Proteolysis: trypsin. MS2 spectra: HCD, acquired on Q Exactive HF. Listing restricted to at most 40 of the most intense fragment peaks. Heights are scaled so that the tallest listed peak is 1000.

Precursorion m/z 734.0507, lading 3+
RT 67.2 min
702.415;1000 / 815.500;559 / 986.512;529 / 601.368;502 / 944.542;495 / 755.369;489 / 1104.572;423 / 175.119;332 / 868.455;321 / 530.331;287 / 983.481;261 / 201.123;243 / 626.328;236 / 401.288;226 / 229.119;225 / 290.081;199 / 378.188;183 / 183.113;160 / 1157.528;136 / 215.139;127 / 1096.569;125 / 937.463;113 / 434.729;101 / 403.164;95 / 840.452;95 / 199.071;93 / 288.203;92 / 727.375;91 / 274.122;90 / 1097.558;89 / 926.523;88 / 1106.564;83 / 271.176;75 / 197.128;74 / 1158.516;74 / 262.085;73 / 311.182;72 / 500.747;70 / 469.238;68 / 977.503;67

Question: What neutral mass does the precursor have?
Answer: With 1.00728 as the proton mass, (m/z − 1.00728) × 3 = 2199.130 Da.

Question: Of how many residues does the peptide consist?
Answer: The peptide has 19 residues.

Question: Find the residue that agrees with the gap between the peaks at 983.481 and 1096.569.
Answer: Taking the difference yields 113.088, in agreement with leucine or isoleucine (L/I), residue mass 113.084.

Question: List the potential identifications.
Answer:
* IDPGRSVEELC[+57.0215]ELTAELLR: fairly high

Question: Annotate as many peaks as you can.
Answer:
m/z 175.12: y1
m/z 197.13: int LT-H2O
m/z 201.12: a2
m/z 215.14: int LT
m/z 229.12: b2
m/z 262.09: int C[+57.0215]E-CO
m/z 271.18: y2-NH3
m/z 274.12: int LC[+57.0215]
m/z 288.20: y2
m/z 290.08: int C[+57.0215]E
m/z 311.18: int PGR
m/z 401.29: y3
m/z 403.16: int ELC[+57.0215]
m/z 530.33: y4
m/z 601.37: y5
m/z 626.33: b6
m/z 702.42: y6
m/z 815.50: y7
m/z 926.52: y8-H2O
m/z 944.54: y8
m/z 977.50: y17-H2O++
m/z 983.48: b9
m/z 986.51: y17++
m/z 1096.57: b10
m/z 1104.57: y9